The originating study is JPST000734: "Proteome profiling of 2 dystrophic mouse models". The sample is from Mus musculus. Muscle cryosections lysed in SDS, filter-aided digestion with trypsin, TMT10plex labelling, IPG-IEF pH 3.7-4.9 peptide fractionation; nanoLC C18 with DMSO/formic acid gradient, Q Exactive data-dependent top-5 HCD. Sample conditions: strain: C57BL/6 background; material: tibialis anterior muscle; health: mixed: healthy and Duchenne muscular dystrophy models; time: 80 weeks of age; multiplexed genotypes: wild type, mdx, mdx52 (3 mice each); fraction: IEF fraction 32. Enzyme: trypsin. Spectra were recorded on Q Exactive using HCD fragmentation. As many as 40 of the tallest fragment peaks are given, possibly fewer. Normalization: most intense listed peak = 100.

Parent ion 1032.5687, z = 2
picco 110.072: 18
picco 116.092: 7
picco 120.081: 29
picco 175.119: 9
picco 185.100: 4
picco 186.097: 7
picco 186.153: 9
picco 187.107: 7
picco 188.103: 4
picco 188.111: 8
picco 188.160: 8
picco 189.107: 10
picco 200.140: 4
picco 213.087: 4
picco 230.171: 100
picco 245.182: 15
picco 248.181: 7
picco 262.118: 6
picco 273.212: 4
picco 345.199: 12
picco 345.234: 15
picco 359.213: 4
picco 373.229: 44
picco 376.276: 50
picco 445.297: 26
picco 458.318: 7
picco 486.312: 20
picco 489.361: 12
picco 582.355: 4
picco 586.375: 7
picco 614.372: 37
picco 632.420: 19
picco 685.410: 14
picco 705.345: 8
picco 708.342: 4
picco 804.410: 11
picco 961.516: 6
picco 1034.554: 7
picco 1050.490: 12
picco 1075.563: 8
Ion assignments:
immonium F	120.081
tag ion	230.171
a1	345.234
b1	373.229
y1	376.276
a2	458.318
b2	486.312
y2	489.361
a3	586.375
b3	614.372
y3	632.420
b4	685.410
b6	961.516
b7	1075.563
Potential peptides: {"[TMT6plex]-E[Methyl]LQAFENIEDE[Methyl]IK[TMT6plex]": "90%"}
PTMs: a TMT 6/10/11-plex tag on the N-terminus, methylation on E1, methylation on E11 and a TMT 6/10/11-plex tag on K13
Calculated monoisotopic mass: 2063.1192 Da
Share of listed intensity explained: 63%
Cleavages seen: 9 of 12
Protein: Calsequestrin-1 (Casq1, O09165)
Position in protein: 169-181
Order not fixed by the main ion series: F5-E6, I8-D10